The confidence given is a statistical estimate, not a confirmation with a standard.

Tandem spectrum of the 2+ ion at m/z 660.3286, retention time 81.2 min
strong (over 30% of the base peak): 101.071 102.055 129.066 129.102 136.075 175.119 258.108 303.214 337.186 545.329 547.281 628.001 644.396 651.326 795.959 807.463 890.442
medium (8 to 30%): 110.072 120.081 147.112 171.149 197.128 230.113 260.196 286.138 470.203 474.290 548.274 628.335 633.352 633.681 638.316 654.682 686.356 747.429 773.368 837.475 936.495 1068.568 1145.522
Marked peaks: 175.119 = y1, 547.281 = y5, 548.274 = y10^2+, 470.203 = b5, 773.368 = b7, 1145.522 = b11, 686.356 = y6-NH3, 890.442 = y8-NH3, 197.128 = a2, 651.326 = parent-H2O^2+, 101.071 = immonium Q, 120.081 = immonium F
Proposed peptide: (pyro)-QIGMGFRPSSTR
Conf.: high
Chemical formula: C56H90N18O17S
Calculated mass: 1318.6452 Da
Bonds covered: 4 of 11
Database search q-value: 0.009
Source protein: RNA-binding protein FXR1 (Fxr1, Q61584)

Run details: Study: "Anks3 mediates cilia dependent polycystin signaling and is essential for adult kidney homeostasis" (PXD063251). organism=Mus musculus. The sample: strain: Pkd1 flox/flox; Pax8rtTA; TetOCre; material: primary kidney cell culture; extract: anti-Anks3 immunoprecipitate, 75 kDa gel band. Proteolysis was carried out with trypsin. The measurements were made on Q Exactive Plus.